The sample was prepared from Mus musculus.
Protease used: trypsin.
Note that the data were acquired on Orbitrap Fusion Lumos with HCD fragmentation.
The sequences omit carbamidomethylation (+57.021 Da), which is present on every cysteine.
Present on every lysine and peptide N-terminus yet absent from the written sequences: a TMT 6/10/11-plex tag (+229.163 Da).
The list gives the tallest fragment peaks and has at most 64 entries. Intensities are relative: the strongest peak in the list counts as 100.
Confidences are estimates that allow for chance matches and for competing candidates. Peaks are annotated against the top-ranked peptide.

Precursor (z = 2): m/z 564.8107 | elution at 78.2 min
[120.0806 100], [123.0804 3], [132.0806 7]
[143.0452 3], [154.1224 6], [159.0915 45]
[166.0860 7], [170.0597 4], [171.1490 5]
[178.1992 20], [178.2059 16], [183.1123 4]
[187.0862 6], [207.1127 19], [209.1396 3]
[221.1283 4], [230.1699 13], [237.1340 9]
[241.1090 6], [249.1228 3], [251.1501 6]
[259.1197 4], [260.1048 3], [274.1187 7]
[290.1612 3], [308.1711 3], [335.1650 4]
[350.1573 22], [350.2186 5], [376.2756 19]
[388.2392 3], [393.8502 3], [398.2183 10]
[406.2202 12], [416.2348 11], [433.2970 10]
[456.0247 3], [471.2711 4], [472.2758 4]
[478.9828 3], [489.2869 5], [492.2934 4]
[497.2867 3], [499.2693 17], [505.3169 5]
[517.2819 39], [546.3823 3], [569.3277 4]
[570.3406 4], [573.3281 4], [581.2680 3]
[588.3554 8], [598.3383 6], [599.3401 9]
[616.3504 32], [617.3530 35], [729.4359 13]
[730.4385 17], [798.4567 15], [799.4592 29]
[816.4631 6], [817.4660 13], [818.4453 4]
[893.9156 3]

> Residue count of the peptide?
The peptide has 8 residues.

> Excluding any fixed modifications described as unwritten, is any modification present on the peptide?
No, nothing to report.

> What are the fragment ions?
- immonium F, 120.0806
- y1, 166.0860
- tag ion, 230.1699
- a2, 388.2392
- b2, 416.2348
- a3, 489.2869
- b3-H2O, 499.2693
- b3, 517.2819
- a4, 588.3554
- b4-H2O, 598.3383
- b4, 616.3504
- b5, 729.4359
- b6-H2O, 798.4567
- b6, 816.4631

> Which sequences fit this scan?
1. DATVLSFF (0.98)

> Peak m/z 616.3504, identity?
m/z: 616.3504 | Ion: b4 | Description: the first 4 residues (DATV), charge 1+